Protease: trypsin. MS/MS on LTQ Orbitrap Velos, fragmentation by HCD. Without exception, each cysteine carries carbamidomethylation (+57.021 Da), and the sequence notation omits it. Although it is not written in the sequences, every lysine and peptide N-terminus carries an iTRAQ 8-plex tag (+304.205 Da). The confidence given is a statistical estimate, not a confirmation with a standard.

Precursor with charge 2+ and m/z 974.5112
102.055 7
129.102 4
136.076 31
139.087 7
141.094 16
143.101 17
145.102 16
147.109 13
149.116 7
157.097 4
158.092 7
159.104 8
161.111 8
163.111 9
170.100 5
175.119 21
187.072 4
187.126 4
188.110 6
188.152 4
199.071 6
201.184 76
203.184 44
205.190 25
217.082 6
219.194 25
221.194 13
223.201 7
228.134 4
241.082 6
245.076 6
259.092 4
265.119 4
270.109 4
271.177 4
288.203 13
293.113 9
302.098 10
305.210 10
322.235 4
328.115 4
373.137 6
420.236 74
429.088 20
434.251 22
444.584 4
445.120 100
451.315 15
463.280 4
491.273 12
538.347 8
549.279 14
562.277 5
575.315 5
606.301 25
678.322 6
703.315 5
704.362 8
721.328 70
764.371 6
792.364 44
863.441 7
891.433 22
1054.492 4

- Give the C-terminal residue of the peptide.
  Lysine (K)

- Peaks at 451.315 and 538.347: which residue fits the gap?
  The residue matching the gap of 87.032 is serine (S), residue mass 87.032.

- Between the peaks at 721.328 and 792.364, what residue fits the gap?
  The gap equals 71.036 and corresponds to alanine (A), which has a residue mass of 71.037.

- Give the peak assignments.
  y1 +K (451.315); y2 +S (538.347); b1 +D (420.236); b2 +A (491.273); b3 +D (606.301); b4 +D (721.328); b5 +A (792.364); b6 +V (891.433); b7 +Y (1054.492); b4-H2O (703.315); a2 (463.280); a5 (764.371); a6 (863.441); internal ADD (302.098); internal ADDA (373.137); Imm-E (102.055); Imm-Y (136.076); whole tag (305.210)

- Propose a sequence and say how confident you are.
  1. DADDAVYELNSK: 99%

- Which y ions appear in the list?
  y1 and y2.

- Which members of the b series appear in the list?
  b1, b2, b3, b4, b5, b6 and b7.

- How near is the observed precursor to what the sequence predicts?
  +1.6 ppm, based on a calculated m/z of 974.5096.

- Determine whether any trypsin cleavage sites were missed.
  There are none.